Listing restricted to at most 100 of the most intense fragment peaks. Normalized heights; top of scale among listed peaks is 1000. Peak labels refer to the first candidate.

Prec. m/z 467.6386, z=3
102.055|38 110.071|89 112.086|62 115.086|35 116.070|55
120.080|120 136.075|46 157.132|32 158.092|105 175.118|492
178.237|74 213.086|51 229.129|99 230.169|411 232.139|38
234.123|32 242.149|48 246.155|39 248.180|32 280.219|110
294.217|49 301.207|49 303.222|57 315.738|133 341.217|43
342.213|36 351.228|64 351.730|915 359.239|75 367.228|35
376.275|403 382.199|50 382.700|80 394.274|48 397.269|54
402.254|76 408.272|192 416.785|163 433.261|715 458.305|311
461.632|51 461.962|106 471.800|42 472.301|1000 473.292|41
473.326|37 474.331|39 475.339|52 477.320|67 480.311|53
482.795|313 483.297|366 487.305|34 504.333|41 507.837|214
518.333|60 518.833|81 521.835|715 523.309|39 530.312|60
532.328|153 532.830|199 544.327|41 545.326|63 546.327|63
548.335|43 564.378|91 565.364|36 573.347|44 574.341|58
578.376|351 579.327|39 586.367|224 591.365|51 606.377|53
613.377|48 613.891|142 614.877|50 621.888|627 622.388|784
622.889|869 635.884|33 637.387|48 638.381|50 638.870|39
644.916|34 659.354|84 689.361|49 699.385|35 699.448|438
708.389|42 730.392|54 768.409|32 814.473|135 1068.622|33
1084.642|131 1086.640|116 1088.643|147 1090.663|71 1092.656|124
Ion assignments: y1 +R (175.118), y2 +A (246.155), y3 +L (359.239), y4 +V (458.305), y5 +Q (586.367), y6 +L (699.448), y7 +D (814.473), b1 2+ +[+229.1629]-K[+229.1629] (294.217), b2 2+ +D (351.730), b3 2+ +L (408.272), b4 2+ +Q (472.301), b5 2+ +V (521.835), b6 2+ +L (578.376), b7 2+ +A (613.891), y1-NH3 (158.092), y2-NH3 (229.129), y3-NH3 (342.213), p-H2O 3+ (461.632), p-NH3 3+ (461.962), internal LQV (341.217), imm R-NH3 (112.086), intact tag (230.169)
Best match: [+229.1629]-K[+229.1629]DLQVLAR
Reliability: confident
Modifications: a TMT 6/10/11-plex tag on the N-terminus and a TMT 6/10/11-plex tag on K1; Molecular formula: C57[13C]8H115N15[15N]2O16; Monoisotopic mass: 1399.8917 Da; Error: +1.6 ppm; Explained intensity: 41%; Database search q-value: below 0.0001; Residues whose order the peaks leave open: none

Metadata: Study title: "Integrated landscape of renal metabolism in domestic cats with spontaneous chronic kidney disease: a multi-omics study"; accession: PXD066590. Species of origin: Felis catus. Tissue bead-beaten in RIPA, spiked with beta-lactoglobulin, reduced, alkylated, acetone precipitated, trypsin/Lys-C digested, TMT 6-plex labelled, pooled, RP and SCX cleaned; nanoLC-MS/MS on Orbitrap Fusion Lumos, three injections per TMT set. Sample conditions: material: kidney cortex. Protein cleavage by trypsin. Instrument used: Orbitrap Fusion Lumos.